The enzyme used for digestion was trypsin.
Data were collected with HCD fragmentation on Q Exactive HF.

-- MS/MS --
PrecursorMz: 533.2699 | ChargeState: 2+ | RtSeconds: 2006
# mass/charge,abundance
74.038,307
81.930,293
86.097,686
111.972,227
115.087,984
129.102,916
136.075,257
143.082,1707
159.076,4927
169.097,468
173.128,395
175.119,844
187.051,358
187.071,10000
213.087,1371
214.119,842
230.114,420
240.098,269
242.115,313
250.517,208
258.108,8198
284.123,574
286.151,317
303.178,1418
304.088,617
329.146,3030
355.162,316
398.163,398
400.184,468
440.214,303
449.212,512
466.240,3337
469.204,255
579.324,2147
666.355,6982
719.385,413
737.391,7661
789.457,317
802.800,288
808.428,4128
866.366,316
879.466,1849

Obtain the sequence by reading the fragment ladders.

The precursor ion at m/z 533.2699 carries charge 2+, so its neutral mass is 1064.525 Da.

The y-ion series, read from the C-terminus, with a start of 19.018 (water plus a proton):
y1 175.119: +156.101 = R
y ion 303.178: +128.059 = maybe Q, or A + G; order not shown
y ion 466.240: +163.062 = Y
y ion 579.324: +113.084 = L/I
y ion 666.355: +87.031 = S
y ion 737.391: +71.036 = A
y ion 808.428: +71.037 = A
y ion 879.466: +71.038 = A
Final y -> MH+: 186.07 = maybe W, or A + D, or E + G; order not shown

b ions: N-terminus first, starting mass one proton (1.007):
b ion 187.071: +186.064 = maybe W, or A + D, or E + G; order not shown
b ion 258.108: +71.037 = A
b ion 329.146: +71.038 = A
b ion 400.184: +71.038 = A

The steps fix [186.064 Da]AAASLY[128.059 Da]R, where a mass stands for residues that they leave open. L = Leu or Ile.

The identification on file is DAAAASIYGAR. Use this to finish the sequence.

186.064 = DA (calculated 186.064)
128.059 = GA (calculated 128.059)
The peptide's calculated mass is 1064.525 Da.

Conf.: 99%
Marked peaks:
mz,ion
175.119,y1
303.178,y3
466.240,y4
579.324,y5
666.355,y6
737.391,y7
808.428,y8
879.466,y9
187.071,b2
258.108,b3
329.146,b4
400.184,b5
286.151,y3-NH3
449.212,y4-NH3
719.385,y7-H2O
240.098,b3-H2O
469.204,b6-H2O
159.076,a2
230.114,a3
115.087,int. AA-CO
143.082,int. AA
214.119,int. AAA
86.097,immonium L/I
136.075,immonium Y